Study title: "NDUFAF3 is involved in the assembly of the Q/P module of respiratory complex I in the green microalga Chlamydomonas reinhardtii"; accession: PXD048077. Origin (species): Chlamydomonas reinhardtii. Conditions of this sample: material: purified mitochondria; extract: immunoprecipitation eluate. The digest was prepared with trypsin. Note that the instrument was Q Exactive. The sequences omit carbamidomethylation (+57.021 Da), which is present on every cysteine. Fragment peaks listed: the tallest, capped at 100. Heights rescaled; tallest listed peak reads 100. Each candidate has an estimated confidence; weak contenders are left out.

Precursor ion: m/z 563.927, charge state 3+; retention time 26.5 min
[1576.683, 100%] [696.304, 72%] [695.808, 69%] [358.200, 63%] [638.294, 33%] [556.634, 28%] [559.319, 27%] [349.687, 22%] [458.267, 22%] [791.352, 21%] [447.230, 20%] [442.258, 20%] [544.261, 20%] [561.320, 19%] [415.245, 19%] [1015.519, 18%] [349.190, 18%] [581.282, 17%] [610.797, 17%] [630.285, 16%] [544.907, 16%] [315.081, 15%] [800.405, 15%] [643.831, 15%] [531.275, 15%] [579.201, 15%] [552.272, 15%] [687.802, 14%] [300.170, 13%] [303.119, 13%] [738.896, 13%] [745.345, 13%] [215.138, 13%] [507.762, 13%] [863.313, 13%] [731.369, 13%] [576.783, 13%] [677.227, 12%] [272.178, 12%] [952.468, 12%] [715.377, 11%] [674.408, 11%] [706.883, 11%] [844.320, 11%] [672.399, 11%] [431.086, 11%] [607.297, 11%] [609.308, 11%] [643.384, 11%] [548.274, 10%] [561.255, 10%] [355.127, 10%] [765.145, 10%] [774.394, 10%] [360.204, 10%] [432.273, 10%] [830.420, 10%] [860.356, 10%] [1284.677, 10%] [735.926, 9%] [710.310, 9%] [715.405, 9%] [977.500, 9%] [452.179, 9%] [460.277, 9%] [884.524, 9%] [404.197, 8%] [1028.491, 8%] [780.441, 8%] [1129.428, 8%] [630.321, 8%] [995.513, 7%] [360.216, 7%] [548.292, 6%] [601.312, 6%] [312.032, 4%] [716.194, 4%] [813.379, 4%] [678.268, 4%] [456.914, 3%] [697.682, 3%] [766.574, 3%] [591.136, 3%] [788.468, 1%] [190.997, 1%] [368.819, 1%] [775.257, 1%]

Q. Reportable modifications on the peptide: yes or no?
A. Negative.

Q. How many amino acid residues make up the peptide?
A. Its length is 14 residues.

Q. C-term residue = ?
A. That is arginine (R).

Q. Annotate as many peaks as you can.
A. y3 +TRR at 432.273; y6 +PAD at 715.377; y6 2+ at 358.200; y7 +D at 830.420; y9 2+ +CI at 552.272; y11 2+ +DG at 638.294; y12 2+ +D at 695.808; y13 +W at 1576.683; b2 +LW at 300.170; b7 at 860.356; y3-NH3 at 415.245; y5-NH3 at 601.312; y6-H2O 2+ at 349.190; y6-NH3 2+ at 349.687; y7-NH3 at 813.379; a2 at 272.178; y12 2+ iso1 at 696.304

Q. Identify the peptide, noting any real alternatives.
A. LWDDGCIDPADTRR
P(correct): 99%

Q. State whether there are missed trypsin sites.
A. After R13; 1 in total.